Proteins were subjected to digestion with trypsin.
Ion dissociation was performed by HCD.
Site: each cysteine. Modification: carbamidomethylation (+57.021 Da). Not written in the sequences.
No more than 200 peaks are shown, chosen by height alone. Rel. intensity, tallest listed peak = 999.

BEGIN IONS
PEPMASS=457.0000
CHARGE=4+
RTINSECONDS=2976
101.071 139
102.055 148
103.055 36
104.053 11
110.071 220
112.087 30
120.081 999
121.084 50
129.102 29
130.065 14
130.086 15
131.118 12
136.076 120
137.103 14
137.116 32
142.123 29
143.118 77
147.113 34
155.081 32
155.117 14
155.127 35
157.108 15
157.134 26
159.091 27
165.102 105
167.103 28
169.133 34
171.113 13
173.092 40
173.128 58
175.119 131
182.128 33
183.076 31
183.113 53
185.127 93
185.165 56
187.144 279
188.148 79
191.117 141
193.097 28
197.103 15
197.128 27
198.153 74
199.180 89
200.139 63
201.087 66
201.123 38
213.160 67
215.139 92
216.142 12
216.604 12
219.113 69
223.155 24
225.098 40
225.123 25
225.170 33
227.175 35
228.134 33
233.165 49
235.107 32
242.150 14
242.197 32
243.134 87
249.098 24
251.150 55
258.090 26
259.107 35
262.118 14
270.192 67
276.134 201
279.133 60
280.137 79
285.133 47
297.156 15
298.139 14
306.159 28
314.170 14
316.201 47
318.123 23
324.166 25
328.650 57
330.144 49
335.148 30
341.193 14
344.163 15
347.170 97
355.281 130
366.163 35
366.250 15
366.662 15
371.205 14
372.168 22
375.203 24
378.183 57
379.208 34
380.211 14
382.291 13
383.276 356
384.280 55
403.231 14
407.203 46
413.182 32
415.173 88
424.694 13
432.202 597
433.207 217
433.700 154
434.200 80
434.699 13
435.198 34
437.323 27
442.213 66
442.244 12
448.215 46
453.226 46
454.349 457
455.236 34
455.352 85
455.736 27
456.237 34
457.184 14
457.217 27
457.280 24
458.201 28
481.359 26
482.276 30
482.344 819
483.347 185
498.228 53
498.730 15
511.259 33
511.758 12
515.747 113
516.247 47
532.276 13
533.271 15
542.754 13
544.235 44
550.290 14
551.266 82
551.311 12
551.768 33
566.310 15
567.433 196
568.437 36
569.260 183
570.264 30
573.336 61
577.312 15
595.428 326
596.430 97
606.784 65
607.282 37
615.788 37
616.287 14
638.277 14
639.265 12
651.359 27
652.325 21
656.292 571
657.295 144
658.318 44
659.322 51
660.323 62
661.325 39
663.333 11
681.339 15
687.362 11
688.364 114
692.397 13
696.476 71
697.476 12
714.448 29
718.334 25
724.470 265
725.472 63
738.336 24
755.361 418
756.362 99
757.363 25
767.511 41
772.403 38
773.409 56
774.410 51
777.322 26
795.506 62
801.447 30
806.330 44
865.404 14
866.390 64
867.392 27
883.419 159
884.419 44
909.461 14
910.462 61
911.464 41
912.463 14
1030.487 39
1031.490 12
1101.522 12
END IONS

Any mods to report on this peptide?
Modifications to report: none.

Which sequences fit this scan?
RLLVLEAFQVSHPCR (fairly confident, 90%)

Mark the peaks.
175.119 (y1), 335.148 (y2), 432.202 (y3), 216.604 (y3^2), 569.260 (y4), 285.133 (y4^2), 656.292 (y5), 328.650 (y5^2), 755.361 (y6), 378.183 (y6^2), 883.419 (y7), 442.213 (y7^2), 1030.487 (y8), 515.747 (y8^2), 1101.522 (y9), 551.266 (y9^2), 615.788 (y10^2), 270.192 (b2), 383.276 (b3), 482.344 (b4), 595.428 (b5), 724.470 (b6), 795.506 (b7), 157.108 (y1-H2O), 318.123 (y2-NH3), 415.173 (y3-NH3), 638.277 (y5-H2O), 639.265 (y5-NH3), 738.336 (y6-NH3), 865.404 (y7-H2O), 866.390 (y7-NH3), 433.700 (y7-NH3^2), 542.754 (y9-NH3^2), 606.784 (y10-H2O^2), 366.250 (b3-NH3), 233.165 (b4-NH3^2), 242.197 (a2), 355.281 (a3), 454.349 (a4), 567.433 (a5), 696.476 (a6), 767.511 (a7), 173.092 (internal EA-CO), 183.076 (internal EA-H2O), 185.165 (internal LV-CO), 191.117 (internal AF-CO), 197.103 (internal SH-CO), 199.180 (internal LL-CO), 200.139 (internal QV-CO), 201.087 (internal EA), 213.160 (internal LV), 215.139 (internal LE-CO), 219.113 (internal AF), 225.098 (internal SH), 225.123 (internal LE-H2O), 227.175 (internal LL), 228.134 (internal QV), 243.134 (internal LE), 258.090 (internal PC), 276.134 (internal FQ), 314.170 (internal LEA), 324.166 (internal VSH), 347.170 (internal AFQ), 375.203 (internal FQV), 101.071 (immonium Q), 102.055 (immonium E), 110.071 (immonium H), 112.087 (immonium R-NH3), 120.081 (immonium F), 121.084 (immonium F isotope), 216.142 (internal LE-CO isotope), 384.280 (b3 isotope), 433.207 (y3 isotope), 434.200 (y7-NH3^2 isotope), 434.699 (y7-NH3^2 2nd isotope), 455.352 (a4 isotope), 483.347 (b4 isotope), 516.247 (y8^2 isotope), 551.768 (y9^2 isotope), 568.437 (a5 isotope), 570.264 (y4 isotope), 596.430 (b5 isotope), 607.282 (y10-H2O^2 isotope), 616.287 (y10^2 isotope), 657.295 (y5 isotope), 697.476 (a6 isotope), 725.472 (b6 isotope), 756.362 (y6 isotope), 757.363 (y6 2nd isotope), 867.392 (y7-NH3 isotope), 884.419 (y7 isotope), 1031.490 (y8 isotope)

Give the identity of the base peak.
The m/z 120.081 peak is immonium F, meaning the immonium ion of phenylalanine.

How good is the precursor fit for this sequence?
By calculation the m/z is 457.0030, which means an error of -6.5 ppm.

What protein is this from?
Maleylacetoacetate isomerase (GSTZ1, O43708), residues 192 to 206.

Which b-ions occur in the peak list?
b2, b3, b4, b5, b6 and b7.